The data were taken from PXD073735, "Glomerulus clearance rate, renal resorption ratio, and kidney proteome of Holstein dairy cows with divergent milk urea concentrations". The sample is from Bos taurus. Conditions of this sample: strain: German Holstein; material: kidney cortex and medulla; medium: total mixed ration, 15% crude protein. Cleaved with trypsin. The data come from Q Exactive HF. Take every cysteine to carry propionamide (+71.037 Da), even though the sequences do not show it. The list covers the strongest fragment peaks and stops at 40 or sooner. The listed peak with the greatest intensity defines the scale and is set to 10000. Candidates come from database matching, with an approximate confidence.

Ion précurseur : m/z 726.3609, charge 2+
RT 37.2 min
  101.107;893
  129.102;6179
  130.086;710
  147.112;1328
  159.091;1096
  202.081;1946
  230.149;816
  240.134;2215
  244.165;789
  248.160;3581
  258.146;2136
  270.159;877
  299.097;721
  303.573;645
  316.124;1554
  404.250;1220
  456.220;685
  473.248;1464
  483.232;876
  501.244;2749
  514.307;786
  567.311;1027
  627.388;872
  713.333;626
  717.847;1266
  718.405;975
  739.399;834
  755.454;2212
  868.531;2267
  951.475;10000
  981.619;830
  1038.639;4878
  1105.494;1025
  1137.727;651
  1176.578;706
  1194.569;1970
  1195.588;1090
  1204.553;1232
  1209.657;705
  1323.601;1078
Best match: KEGWPDTAYGVTK
Conf.: 99%
Modified residues: none
Formula: C66H98N16O21
Theoretical neutral mass: 1450.7092 Da
Matched intensity: 67%
Cleavages seen: 9 of 12
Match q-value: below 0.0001
Species: Bos taurus
Observed mass: 1450.707 Da
Residues the ladder does not order: G3-W4, P5-D6, T7-A8
Peak labels:
m/z 101.107: a1+
m/z 129.102: y1-H2O+
m/z 130.086: y1-NH3+
m/z 147.112: y1+
m/z 159.091: immonium W
m/z 230.149: a2+
m/z 240.134: b2-H2O+
m/z 248.160: y2+
m/z 258.146: b2+
m/z 404.250: y4+
m/z 473.248: a4+
m/z 483.232: b4-H2O+
m/z 501.244: b4+
m/z 567.311: y5+
m/z 713.333: b6+
m/z 717.847: parent-NH3++
m/z 739.399: y7+
m/z 951.475: y9+
m/z 1105.494: b10+
m/z 1176.578: y11-H2O+
m/z 1194.569: y11+
m/z 1204.553: b11+
m/z 1323.601: y12+
Probable co-eluting peptide: NSNVGLIQLNRPK (2+, m/z 726.92): b2+ 202.081, y2+ 244.165, b3+ 316.124, y4+ 514.307, y5+ 627.388, y6+ 755.454, y7+ 868.531, y8+ 981.619, y9+ 1038.639